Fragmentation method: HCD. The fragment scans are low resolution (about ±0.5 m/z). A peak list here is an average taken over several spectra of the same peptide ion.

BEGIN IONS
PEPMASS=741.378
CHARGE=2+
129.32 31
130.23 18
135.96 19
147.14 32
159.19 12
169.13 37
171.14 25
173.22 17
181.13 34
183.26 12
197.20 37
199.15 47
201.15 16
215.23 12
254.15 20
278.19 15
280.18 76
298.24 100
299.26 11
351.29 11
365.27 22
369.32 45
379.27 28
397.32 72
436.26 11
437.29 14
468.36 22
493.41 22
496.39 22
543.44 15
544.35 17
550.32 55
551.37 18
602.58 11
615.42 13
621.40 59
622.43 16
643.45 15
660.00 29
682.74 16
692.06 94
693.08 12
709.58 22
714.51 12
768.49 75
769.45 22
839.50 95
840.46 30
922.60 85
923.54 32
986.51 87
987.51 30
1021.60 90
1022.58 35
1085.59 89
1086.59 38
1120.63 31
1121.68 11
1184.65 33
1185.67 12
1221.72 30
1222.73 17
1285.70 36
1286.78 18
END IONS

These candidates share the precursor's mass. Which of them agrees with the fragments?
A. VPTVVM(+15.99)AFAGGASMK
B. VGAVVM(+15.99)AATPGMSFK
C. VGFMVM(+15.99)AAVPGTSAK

A fits best.

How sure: confident
Fragment matches: 298.24 b3; 839.50 y9; 692.06 y14(2+); 1085.59 y11; 986.51 y10; 280.18 b3-H2O; 768.49 y8; 397.32 b4; 621.40 y7; 550.32 y6; 369.32 a4; 1086.59 y11 isotope; 169.13 a2; 197.20 b2; 1285.70 y13; 1184.65 y12; 147.14 y1; 840.46 y9 isotope; 987.51 y10 isotope; 379.27 b4-H2O; 468.36 a5; 496.39 b5; 365.27 y3; 769.45 y8 isotope; 493.41 y5; 551.37 y6 isotope; 1286.78 y13 isotope; 622.43 y7 isotope; 643.45 b6; 278.19 y2; 543.44 y11(2+); 615.42 a6; 1185.67 y12 isotope; 714.51 b7; 436.26 y4